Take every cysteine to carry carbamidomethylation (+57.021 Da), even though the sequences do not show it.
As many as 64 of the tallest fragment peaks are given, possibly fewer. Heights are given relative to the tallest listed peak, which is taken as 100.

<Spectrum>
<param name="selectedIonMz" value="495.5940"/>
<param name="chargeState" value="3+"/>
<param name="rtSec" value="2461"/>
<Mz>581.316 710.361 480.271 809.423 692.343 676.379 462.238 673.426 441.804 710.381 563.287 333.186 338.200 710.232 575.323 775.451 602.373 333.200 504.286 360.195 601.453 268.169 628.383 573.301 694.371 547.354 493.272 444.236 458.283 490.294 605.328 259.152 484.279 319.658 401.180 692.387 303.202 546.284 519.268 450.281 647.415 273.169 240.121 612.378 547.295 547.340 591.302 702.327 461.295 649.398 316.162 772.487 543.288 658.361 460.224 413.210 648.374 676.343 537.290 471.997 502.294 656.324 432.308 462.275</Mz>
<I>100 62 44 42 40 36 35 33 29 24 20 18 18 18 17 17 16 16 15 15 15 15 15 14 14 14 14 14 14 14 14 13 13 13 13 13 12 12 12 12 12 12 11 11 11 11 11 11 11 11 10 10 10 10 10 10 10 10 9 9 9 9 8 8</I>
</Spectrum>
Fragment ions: y3 +GTR = 333.186, y5 +TF = 581.316, y6 +E = 710.361, y7 +V = 809.423, b4 = 462.238, b5 +L = 575.323, b6 +T = 676.379, b7 +V = 775.451, b11^2+ = 605.328, y3-NH3 = 316.162, y5-H2O = 563.287, y6-H2O = 692.343, b2-NH3 = 259.152, b6-H2O = 658.361, b8-NH3^2+ = 444.236, a6 = 648.374
Sequences that fit:
1) KFDALTVETFGTR | 99%
Modifications: none
Chemical formula: C67H105N17O21
Error: -4.7 ppm
Backbone bonds with an ion: 7 of 12
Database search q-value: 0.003
Residues the ladder does not order: K1-A4, T9-F10, T12-R13

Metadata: The analysed material came from Arabidopsis thaliana. Recorded for this sample: material: seedlings; time: 10 days; extract: anti-GFP immunoprecipitation. Proteins were cut into peptides with trypsin. Fragment spectra were generated by CID and measured on timsTOF Pro.